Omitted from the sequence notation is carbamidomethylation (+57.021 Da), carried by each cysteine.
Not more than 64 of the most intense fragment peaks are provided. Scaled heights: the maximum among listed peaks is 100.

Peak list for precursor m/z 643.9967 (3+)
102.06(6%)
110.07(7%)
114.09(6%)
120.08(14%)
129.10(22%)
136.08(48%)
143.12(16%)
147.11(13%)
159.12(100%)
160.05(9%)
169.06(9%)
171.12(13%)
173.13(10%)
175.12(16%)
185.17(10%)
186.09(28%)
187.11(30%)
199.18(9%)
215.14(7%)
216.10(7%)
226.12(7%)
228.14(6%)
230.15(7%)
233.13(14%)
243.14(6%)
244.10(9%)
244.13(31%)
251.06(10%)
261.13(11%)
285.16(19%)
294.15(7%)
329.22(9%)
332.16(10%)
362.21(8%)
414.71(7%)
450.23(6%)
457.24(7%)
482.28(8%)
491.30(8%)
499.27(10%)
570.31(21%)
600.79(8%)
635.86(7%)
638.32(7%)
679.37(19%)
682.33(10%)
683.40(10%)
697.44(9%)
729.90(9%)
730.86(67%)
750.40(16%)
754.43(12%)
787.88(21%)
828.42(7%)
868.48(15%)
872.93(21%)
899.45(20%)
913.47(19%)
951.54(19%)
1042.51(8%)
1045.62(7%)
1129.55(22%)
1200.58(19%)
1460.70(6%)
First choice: WERVEQAYNAIAHGTGK
Certainty: 99%
PTMs: none; Explained intensity: 26%; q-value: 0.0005; Protein match: 2,3-bisphosphoglycerate-independent phosphoglycerate mutase (gpmI, A0A2R7ZYQ7); Species: Carnobacterium divergens; Neutral mass: 1928.968 Da; Order taken from the database: W1-Q6, A10-I11, G14-G16
Marked peaks:
| m/z | ion |
|---|---|
| 102.06 | imm E |
| 110.07 | imm H |
| 129.10 | y1-H2O |
| 136.08 | imm Y |
| 147.11 | y1 |
| 187.11 | y2-NH3 |
| 216.10 | int. GTG |
| 362.21 | y4 |
| 414.71 | b6^2 |
| 450.23 | b7^2 |
| 499.27 | y5 |
| 570.31 | y6 |
| 638.32 | precursor-NH3^3 |
| 754.43 | y8 |
| 828.42 | b6 |
| 868.48 | y9 |
| 899.45 | b7 |

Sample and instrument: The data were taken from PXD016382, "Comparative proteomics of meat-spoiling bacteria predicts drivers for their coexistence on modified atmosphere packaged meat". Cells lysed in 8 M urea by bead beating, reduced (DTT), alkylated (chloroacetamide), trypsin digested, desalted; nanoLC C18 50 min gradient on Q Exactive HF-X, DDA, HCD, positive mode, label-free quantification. The protease here was trypsin. Spectra from Q Exactive HF-X, fragmentation method HCD.